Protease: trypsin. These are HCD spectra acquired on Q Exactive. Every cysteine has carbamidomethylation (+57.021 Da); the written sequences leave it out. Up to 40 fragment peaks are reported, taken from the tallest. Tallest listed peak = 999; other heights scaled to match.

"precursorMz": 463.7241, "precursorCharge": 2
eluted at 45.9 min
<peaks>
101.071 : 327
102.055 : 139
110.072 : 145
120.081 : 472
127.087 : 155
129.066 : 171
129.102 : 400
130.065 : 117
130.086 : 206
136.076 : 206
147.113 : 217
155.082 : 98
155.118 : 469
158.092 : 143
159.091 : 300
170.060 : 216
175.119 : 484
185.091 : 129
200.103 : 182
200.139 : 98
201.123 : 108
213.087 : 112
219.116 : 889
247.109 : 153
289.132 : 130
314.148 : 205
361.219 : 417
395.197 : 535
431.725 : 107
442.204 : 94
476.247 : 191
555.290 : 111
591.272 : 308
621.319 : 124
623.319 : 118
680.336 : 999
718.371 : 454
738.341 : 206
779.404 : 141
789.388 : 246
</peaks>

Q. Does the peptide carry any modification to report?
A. Yes, the peptide is modified: oxidation on M1.

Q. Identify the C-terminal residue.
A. It is arginine (R).

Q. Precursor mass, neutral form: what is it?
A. The neutral mass is 925.434 Da, from (m/z − 1.00728) × 2.

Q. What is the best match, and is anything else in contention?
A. M[Oxidation]VGFDSVR (confidence 0.99)

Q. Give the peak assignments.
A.
| m/z | ion |
|---|---|
| 175.119 | y1 +R |
| 361.219 | y3 +SV |
| 476.247 | y4 +D |
| 623.319 | y5 +F |
| 680.336 | y6 +G |
| 779.404 | y7 +V |
| 247.109 | b2 +M[Oxidation]V |
| 158.092 | y1-17 |
| 219.116 | a2 |
| 431.725 | precursor-64^2 |
| 120.081 | imm(F) |